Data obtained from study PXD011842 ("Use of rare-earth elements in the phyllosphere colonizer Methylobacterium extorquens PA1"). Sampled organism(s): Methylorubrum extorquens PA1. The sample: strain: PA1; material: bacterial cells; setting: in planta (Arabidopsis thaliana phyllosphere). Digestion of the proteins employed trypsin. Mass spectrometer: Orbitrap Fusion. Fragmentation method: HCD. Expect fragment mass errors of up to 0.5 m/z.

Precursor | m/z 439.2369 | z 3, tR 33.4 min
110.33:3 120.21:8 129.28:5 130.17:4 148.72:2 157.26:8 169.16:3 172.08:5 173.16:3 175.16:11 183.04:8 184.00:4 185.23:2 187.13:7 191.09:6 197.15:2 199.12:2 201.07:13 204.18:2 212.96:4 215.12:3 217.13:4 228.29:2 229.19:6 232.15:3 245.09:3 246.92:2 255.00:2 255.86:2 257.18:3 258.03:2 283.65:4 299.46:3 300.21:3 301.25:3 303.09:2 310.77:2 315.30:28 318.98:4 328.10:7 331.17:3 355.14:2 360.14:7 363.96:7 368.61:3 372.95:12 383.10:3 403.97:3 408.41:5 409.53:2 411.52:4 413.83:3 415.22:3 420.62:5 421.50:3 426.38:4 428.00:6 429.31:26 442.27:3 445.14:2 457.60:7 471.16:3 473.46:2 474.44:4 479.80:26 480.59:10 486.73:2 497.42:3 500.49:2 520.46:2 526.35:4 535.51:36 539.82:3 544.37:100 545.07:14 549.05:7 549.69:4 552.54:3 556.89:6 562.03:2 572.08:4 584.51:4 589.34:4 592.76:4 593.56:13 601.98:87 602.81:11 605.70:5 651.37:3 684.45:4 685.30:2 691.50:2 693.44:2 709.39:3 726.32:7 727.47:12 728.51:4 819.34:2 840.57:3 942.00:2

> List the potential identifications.
#1 LDETIDRIQGR - 0.99

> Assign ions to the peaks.
175.16 y(1)
232.15 y(2)
360.14 y(3)
315.30 y(5)^2
372.95 y(6)^2
429.31 y(7)^2
479.80 y(8)^2
544.37 y(9)^2
601.98 y(10)^2
229.19 b(2)
157.26 y(1)-H2O
727.47 y(6)-NH3
535.51 y(9)-H2O^2
201.07 a(2)
728.51 y(6)-NH3 13C

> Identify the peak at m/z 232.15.
That's y(2) at m/z 232.15, in other words the last 2 residues (GR), charge 1+.

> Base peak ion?
m/z 544.37 is due to y(9)^2, that is, the last 9 residues (ETIDRIQGR), charge 2+.

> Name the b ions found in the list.
b2.

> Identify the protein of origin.
DUF3618 domain-containing protein (BK022_06145, A0A1S1PBI9), residues 19 to 29.